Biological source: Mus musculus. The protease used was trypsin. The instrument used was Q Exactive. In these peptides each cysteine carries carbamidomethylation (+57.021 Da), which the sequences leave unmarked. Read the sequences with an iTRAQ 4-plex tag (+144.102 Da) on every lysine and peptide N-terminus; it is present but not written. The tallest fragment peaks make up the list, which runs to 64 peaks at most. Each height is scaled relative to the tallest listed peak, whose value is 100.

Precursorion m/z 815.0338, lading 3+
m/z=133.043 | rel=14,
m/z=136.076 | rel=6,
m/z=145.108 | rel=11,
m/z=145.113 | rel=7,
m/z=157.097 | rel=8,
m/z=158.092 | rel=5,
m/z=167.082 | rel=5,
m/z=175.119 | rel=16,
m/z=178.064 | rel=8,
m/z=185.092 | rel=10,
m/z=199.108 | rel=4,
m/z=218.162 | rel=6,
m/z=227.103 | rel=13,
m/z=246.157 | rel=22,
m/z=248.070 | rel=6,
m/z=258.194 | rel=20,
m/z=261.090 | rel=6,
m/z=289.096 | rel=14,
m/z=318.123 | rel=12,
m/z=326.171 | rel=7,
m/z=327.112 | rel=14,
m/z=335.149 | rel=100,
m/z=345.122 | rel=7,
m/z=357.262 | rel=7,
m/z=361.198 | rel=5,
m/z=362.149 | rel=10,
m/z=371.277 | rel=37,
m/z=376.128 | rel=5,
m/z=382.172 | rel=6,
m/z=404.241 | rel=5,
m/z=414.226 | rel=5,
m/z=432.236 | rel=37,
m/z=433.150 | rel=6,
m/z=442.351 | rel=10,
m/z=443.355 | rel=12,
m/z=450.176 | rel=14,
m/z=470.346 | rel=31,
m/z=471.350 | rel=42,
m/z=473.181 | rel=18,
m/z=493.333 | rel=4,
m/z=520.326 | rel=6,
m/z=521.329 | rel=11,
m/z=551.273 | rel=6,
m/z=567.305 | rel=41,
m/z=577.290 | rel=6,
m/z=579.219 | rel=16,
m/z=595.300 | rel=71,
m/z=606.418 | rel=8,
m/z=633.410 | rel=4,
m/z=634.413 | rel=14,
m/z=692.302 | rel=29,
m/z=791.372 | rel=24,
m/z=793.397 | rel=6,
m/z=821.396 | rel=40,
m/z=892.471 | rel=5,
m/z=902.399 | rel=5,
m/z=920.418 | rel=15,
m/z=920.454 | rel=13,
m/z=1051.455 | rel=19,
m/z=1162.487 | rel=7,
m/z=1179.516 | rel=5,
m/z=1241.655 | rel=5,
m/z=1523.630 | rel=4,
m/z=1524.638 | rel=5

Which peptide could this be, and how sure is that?
1. TWYPEVPSCQMEVLEDCR (confidence 99%)

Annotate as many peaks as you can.
133.043: imm C(cam); 136.076: imm Y; 145.108: tag ion; 157.097: int. PS-28; 158.092: y1-17; 167.082: int. PS-18; 175.119: y1; 185.092: int. PS; 199.108: int. PE-28; 218.162: a1; 227.103: int. PE; 246.157: b1; 248.070: int. SC; 261.090: int. ME; 289.096: int. CQ; 318.123: y2-17; 326.171: int. PEV; 327.112: int. PSC-18; 335.149: y2; 345.122: int. PSC; 376.128: int. SCQ; 404.241: a2; 414.226: b2-18; 432.236: b2; 433.150: y3-17; 450.176: y3; 473.181: int. PSCQ; 567.305: a3; 577.290: b3-18; 579.219: y4; 595.300: b3; 692.302: y5; 791.372: y6; 793.397: a5; 821.396: b5; 902.399: y7-18; 920.418: y7; 1051.455: y8; 1162.487: y9-17; 1179.516: y9; 1523.630: y12; 1524.638: y12 M+1

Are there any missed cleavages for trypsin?
No missed cleavages.

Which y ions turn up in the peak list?
y1, y2, y3, y4, y5, y6, y7, y8, y9 and y12.